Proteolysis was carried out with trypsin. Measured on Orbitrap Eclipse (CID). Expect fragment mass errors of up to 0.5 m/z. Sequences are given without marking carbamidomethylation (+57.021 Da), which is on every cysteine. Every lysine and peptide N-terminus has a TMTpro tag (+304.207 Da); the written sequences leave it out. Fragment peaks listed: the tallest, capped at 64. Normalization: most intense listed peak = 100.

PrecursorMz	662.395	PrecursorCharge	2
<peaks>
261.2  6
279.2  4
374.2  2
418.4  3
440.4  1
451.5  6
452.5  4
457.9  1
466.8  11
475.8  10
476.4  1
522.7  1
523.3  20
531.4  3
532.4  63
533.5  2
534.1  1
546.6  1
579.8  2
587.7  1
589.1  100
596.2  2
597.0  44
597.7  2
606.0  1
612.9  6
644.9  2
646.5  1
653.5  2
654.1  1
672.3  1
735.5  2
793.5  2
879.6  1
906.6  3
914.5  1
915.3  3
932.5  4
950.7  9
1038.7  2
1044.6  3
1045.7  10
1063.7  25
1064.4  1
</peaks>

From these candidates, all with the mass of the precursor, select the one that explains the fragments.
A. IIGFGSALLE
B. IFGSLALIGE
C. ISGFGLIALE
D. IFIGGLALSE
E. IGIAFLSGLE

A
Number of matched b and y ions: 12 for A, 2 for B, 5 for C, 6 for D and 5 for E.

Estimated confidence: high
Ions assigned:
y2	261.2
y3	374.2
b1	418.4
b2	531.4
y5	532.4
y5 13C	533.5
prec-H2O^2	653.5
b4	735.5
b6	879.6
y9	906.6
b7-H2O	932.5
b7	950.7
b8-H2O	1045.7
b8	1063.7